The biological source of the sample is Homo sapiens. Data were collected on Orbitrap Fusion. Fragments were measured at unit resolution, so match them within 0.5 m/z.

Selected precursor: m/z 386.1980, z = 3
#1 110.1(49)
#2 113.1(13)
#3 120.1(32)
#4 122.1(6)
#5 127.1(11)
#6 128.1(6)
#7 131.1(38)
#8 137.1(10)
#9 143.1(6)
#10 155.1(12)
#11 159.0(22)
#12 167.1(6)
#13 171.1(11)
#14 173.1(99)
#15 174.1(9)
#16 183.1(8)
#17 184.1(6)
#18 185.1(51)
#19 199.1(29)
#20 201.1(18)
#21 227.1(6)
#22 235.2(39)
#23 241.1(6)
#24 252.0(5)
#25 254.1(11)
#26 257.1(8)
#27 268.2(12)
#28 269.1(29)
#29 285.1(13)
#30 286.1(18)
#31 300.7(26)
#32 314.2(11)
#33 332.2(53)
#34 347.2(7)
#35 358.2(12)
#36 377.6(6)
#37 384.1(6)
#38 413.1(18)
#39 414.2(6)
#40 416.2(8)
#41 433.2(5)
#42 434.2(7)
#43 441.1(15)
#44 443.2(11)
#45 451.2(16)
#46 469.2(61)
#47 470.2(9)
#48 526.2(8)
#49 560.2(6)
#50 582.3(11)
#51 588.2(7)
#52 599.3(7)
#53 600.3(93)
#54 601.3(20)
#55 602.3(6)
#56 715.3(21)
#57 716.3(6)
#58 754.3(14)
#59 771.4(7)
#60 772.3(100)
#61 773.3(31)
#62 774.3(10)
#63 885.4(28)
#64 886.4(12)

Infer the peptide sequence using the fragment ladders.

From precursor m/z 386.1980 and charge 3+, the neutral mass comes to 1155.572 Da.

Series: y; read from: C-terminus; start: water plus a proton (19.018):
y? 185.1: +166.1 = an open gap
y? 332.2: +147.1 = F
y? 469.2: +137.0 = H
y? 600.3: +131.1 = M
y? 715.3: +115.0 = D
y? 772.3: +57.0 = G
y? 885.4: +113.1 = L/I
The last y ion falls 271.2 short of MH+, which corresponds to a gap, perhaps D + R

These singly charged ions give only part of the sequence: [271.2 Da]LGDMHF[166.1 Da]. L is written for L/I.

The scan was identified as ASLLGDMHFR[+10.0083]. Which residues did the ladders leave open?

The gap of 271.2 is ASL, calculated 271.153.
The gap of 166.1 is R[+10.0083], calculated 166.109.
The whole peptide comes to 1155.573 Da, against 1155.572 measured.

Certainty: secure
Fragment matches: immonium H (110.1); immonium F (120.1); a2+ (131.1); b2+ (159.0); y1+ (185.1); y3++ (235.2); b3-H2O+ (254.1); y4++ (300.7); y2-H2O+ (314.2); y2+ (332.2); y5++ (358.2); b8++ (413.1); y7-H2O++ (434.2); y7++ (443.2); y3-H2O+ (451.2); y3+ (469.2); y3+ isotope (470.2); y4-H2O+ (582.3); y4+ (600.3); y4+ isotope (601.3); y5+ (715.3); y5+ isotope (716.3); y6-H2O+ (754.3); y6+ (772.3); y6+ isotope (773.3); y7+ (885.4); y7+ isotope (886.4)